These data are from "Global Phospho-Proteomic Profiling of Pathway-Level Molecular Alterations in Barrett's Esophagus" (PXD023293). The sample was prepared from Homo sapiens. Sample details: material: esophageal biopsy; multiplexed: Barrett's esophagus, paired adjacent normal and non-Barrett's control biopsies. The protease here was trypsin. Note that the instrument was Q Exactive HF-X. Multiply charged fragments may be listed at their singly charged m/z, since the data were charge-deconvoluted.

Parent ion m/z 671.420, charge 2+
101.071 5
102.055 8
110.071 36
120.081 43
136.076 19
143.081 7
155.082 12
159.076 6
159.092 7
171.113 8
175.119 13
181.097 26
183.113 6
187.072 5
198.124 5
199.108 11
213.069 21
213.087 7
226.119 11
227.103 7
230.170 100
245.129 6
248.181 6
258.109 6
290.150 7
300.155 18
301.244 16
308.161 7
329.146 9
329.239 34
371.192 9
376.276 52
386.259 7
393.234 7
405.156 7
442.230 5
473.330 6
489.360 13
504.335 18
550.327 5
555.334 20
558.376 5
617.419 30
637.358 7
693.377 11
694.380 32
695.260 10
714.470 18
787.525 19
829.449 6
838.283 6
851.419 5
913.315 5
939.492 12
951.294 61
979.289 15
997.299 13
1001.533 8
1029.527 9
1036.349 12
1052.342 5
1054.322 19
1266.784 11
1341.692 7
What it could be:
#1 DAIAALGLLQK[TMT6plex], 0.99
Theoretical neutral mass: 1340.8230 Da
Matched intensity: 28%
Cleavages seen: 8 of 10
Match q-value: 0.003
Taxon: Homo sapiens
Order not fixed by the main ion series: D1-A2, G7-L8
Ion assignments: 101.071 imm. Q | 159.076 a2 | 187.072 b2 | 230.170 cleaved tag | 300.155 b3 | 371.192 b4 | 376.276 y1 | 442.230 b5 | 504.335 y2 | 617.419 y3 | 787.525 y5